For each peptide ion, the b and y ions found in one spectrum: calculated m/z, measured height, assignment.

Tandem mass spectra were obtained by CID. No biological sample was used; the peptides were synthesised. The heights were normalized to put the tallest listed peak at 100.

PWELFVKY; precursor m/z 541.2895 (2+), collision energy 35
182.081/13 (y1)
284.139/57 (b2)
310.176/38 (y2)
409.245/15 (y3)
413.182/37 (b3)
450.753/9 (b7(2+))
492.763/3 (y7(2+))
526.266/27 (b4)
556.313/17 (y4)
669.397/28 (y5)
673.334/40 (b5)
772.403/100 (b6)
798.440/76 (y6)
900.498/26 (b7)
984.519/18 (y7)

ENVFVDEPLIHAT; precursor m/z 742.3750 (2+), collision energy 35
244.093/5 (b2)
326.195/4 (y6(2+))
328.162/15 (y3)
343.161/13 (b3)
441.246/5 (y4)
448.230/1 (y8(2+))
490.230/9 (b4)
497.764/2 (y9(2+))
554.330/8 (y5)
571.298/32 (y10(2+))
589.298/22 (b5)
620.832/6 (y11(2+))
647.327/10 (b11(2+))
651.382/59 (y6)
677.854/6 (y12(2+))
682.846/18 (b12(2+))
704.325/19 (b6)
780.425/20 (y7)
833.368/14 (b7)
895.452/100 (y8)
930.420/2 (b8)
994.520/43 (y9)
1043.504/3 (b9)
1141.589/40 (y10)
1156.589/15 (b10)
1240.657/7 (y11)

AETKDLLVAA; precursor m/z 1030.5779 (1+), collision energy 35
430.230/1 (b4)
545.257/9 (b5)
658.341/10 (b6)
729.451/3 (y7)
771.425/33 (b7)
830.498/7 (y8)
870.493/100 (b8)
941.530/79 (b9)

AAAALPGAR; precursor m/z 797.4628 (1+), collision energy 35
285.156/20 (b4)
398.240/20 (b5)
400.230/100 (y4)
495.293/7 (b6)
513.314/22 (y5)
552.314/7 (b7)
584.352/22 (y6)
623.351/11 (b8)
655.389/17 (y7)
726.426/4 (y8)

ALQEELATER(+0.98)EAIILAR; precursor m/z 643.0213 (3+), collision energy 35
246.156/25 (y2)
293.208/3 (y5(2+))
313.187/5 (b3)
328.726/2 (y6(2+))
359.240/43 (y3)
393.248/2 (y7(2+))
442.230/6 (b4)
472.324/100 (y4)
536.311/12 (y9(2+))
571.272/26 (b5)
585.408/55 (y5)
586.835/40 (y10(2+))
622.354/33 (y11(2+))
636.309/3 (b11(2+))
656.445/32 (y6)
671.828/47 (b12(2+))
678.896/8 (y12(2+))
684.356/33 (b6)
728.370/65 (b13(2+))
743.417/7 (y13(2+))
755.393/31 (b7)
784.912/31 (b14(2+))
785.488/60 (y7)
807.938/7 (y14(2+))
841.454/43 (b15(2+))
856.441/12 (b8)
871.968/17 (y15(2+))
876.973/15 (b16(2+))
928.510/1 (y16(2+))
942.573/5 (y8)
985.484/7 (b9)
1071.616/1 (y9)
1142.569/1 (b10)
1271.611/2 (b11)
1342.649/8 (b12)
1455.733/2 (b13)